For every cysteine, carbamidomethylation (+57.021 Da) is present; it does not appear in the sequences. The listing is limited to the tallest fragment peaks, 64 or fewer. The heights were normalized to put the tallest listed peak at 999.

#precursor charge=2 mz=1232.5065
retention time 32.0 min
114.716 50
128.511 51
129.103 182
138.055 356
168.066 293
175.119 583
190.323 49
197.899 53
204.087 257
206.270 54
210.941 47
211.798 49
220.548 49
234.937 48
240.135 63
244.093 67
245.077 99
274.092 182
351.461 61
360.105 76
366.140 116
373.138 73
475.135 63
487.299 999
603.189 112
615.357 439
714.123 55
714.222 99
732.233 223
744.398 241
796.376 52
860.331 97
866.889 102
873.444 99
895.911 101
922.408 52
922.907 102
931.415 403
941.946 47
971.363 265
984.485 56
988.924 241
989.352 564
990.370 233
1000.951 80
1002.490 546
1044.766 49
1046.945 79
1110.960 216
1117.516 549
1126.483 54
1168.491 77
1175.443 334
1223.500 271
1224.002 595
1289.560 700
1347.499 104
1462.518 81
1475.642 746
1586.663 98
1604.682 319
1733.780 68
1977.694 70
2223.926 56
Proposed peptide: GADEDDEKEWGDDEEEQPSKR, probability 99%
Error: +1.6 ppm
Intensity explained: 73%
Bond coverage: 16 of 20
Taxon: Homo sapiens
Neutral mass: 2462.998 Da
Residues the ladder does not order: G1-A2, G11-D12, P18-K20
What each peak is: 175.119: y1+, 244.093: b3+, 245.077: int(DE), 360.105: int(DED), 373.138: b4+, 487.299: y4+, 603.189: b6+, 615.357: y5+, 714.222: b7-H2O+, 732.233: b7+, 744.398: y6+, 860.331: b8+, 866.889: y14++, 873.444: y7+, 922.408: y15-H2O++, 922.907: y15-NH3++, 931.415: y15++, 971.363: b9-H2O+, 984.485: y8-H2O+, 988.924: y16++, 1002.490: y8+, 1110.960: y18++, 1117.516: y9+, 1168.491: y19++, 1175.443: b10+, 1223.500: precursor-H2O++, 1224.002: precursor-NH3++, 1289.560: y11+, 1347.499: b12+, 1462.518: b13+, 1475.642: y12+, 1586.663: y13-H2O+, 1604.682: y13+, 1977.694: b17+

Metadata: This one is from Homo sapiens. Experimental condition: material: bladder tissue; method: LC-MS/MS, Q Exactive HF. Proteins were subjected to digestion with trypsin. The method of fragmentation was HCD.